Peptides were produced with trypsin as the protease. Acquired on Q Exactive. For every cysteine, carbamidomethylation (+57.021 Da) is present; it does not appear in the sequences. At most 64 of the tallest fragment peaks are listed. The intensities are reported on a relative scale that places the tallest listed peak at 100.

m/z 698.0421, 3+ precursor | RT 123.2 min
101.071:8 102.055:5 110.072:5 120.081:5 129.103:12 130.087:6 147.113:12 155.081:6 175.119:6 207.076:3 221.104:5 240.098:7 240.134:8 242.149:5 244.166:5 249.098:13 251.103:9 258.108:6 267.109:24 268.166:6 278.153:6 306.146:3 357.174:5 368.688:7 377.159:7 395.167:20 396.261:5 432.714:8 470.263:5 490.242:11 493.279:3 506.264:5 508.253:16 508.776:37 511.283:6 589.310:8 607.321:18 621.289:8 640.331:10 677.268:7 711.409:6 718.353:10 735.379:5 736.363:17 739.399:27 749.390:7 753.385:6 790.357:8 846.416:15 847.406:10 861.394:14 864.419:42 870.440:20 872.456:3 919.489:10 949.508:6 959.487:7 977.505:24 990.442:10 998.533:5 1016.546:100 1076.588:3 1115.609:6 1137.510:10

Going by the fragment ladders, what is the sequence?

For the precursor at m/z 698.0421 in charge state 3+, the neutral mass is 2091.104 Da.

y ladder from the C-terminus, baseline water + proton = 19.018:
y1 147.113: +128.095 = K
y2 278.153: +131.040 = M
y4 506.264: +228.111 = a mass that would fit D + L/I, or E + V, or M + P
y5 621.289: +115.025 = D
y6 749.390: +128.101 = K
y8 919.489: +170.099 = a mass that would fit A + V, or G + L/I
y9 1016.546: +97.057 = P
y10 1115.609: +99.063 = V
Delta (MH+ - last y): 976.50 = a stretch that the mass alone does not identify

b series from the N-terminal end, starting value H+ (1.007):
b2 267.109: +266.102 = a mass that would fit E + H
b3 395.167: +128.058 = Q
b4 508.253: +113.086 = L/I
b5 607.321: +99.068 = V
b6 736.363: +129.042 = E
b7 864.419: +128.056 = Q
b8 977.505: +113.086 = L/I
b9 1076.588: +99.083 = V

Sequence with mass gaps: <gap 266.102>QLVEQLVP<gap 170.099>KD<gap 228.111>MK. L is written for L/I.

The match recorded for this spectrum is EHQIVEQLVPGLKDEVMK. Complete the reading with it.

266.102 Da is EH, whose residues add up to 266.102.
170.099 Da is GL, whose residues add up to 170.106.
228.111 Da is EV, whose residues add up to 228.111.
Whole peptide: calculated 2091.103 Da, measured 2091.104.

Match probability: 0.99
Peak labels: [(101.071, "immonium Q"), (102.055, "a1"), (110.072, "immonium H"), (129.103, "y1-H2O"), (130.087, "y1-NH3"), (147.113, "y1"), (155.081, "int PG"), (240.098, "int EQ-H2O"), (242.149, "int QI"), (249.098, "b2-H2O"), (258.108, "int EQ"), (267.109, "b2"), (268.166, "int PGL"), (278.153, "y2"), (357.174, "int VEQ"), (368.688, "b6++"), (377.159, "b3-H2O"), (395.167, "b3"), (396.261, "int PGLK"), (432.714, "b7++"), (470.263, "int QIVE"), (490.242, "b4-H2O"), (506.264, "y4"), (508.253, "b4"), (508.776, "y9++"), (589.310, "b5-H2O"), (607.321, "b5"), (621.289, "y5"), (640.331, "int PGLKDE"), (718.353, "b6-H2O"), (736.363, "b6"), (749.390, "y6"), (846.416, "b7-H2O"), (847.406, "b7-NH3"), (864.419, "b7"), (919.489, "y8"), (949.508, "a8"), (959.487, "b8-H2O"), (977.505, "b8"), (998.533, "y9-H2O"), (1016.546, "y9"), (1076.588, "b9"), (1115.609, "y10")]